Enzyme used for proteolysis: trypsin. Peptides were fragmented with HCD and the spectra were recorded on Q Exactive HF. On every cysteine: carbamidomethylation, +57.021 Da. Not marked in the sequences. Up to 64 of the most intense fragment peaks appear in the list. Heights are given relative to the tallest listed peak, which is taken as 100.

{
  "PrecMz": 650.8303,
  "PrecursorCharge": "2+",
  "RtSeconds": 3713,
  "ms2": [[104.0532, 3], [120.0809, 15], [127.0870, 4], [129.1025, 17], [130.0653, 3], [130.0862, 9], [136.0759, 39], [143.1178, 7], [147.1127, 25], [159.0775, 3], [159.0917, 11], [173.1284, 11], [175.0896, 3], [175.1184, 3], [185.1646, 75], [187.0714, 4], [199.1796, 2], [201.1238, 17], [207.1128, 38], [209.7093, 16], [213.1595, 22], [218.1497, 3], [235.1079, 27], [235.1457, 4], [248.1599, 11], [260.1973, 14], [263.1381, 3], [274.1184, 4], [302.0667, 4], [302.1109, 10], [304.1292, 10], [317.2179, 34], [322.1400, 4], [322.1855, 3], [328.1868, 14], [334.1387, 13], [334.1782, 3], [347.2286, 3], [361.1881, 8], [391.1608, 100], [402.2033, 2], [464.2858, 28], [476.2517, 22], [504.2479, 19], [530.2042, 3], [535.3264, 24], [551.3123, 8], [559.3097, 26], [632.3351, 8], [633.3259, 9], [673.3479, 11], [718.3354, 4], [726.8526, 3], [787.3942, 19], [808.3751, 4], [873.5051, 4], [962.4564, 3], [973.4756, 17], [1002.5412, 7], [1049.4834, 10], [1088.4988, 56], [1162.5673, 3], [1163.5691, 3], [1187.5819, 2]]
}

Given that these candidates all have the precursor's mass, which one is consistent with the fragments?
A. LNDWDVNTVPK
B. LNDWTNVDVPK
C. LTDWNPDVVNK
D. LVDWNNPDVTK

D, sequence LVDWNNPDVTK. For the b and y ions, the match counts are 2 for A, 2 for B, 2 for C and 10 for D.

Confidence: high
Annotated peaks:
m/z 147.1127: y1+
m/z 248.1599: y2+
m/z 347.2286: y3+
m/z 559.3097: y5+
m/z 673.3479: y6+
m/z 787.3942: y7+
m/z 973.4756: y8+
m/z 1088.4988: y9+
m/z 213.1595: b2+
m/z 328.1868: b3+
m/z 129.1025: y1-H2O+
m/z 130.0862: y1-NH3+
m/z 185.1646: a2+
m/z 159.0917: imm W
Probably mixed in: AYVYASMLSDQDTNNKK (3+, m/z 649.98): b2+ 235.1079, b3+ 334.1782, y8+ 962.4564, y9+ 1049.4834, y10+ 1162.5673